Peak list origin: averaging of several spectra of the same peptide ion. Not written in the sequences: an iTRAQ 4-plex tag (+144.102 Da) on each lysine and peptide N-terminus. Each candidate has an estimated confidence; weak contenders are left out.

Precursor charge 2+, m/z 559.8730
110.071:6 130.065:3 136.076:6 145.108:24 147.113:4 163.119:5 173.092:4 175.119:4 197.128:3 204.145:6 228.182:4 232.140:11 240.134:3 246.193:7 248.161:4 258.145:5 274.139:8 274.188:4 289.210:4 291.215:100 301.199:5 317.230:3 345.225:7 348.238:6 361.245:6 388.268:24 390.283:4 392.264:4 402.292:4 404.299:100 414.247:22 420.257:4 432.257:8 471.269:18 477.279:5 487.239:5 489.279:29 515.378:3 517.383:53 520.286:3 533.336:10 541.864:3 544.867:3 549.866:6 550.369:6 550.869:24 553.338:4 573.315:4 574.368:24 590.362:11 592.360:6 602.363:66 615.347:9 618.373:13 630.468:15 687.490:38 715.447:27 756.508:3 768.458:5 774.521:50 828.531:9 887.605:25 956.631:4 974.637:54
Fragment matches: whole tag 145.108 | a1 204.145 | b1 232.140 | int LSG-H2O 240.134 | int LSG 258.145 | y1-NH3 274.188 | y1 291.215 | a2 317.230 | b2 345.225 | y2 404.299 | b3-H2O 414.247 | b3 432.257 | b4-H2O 471.269 | b4 489.279 | y3 517.383 | precursor-H2O++ 550.869 | a5 574.368 | b5 602.363 | y4 630.468 | y5 687.490 | b6 715.447 | y6-H2O 756.508 | y6 774.521 | b7 828.531 | y7 887.605
Call: SLSGLILK, probability 0.99
Molecular formula: C46[13C]6H95N11[15N]2O13
Matched intensity: 71%
Residues the ladder does not order: none

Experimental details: Organism(s): Plasmodium falciparum. Frag. method: HCD.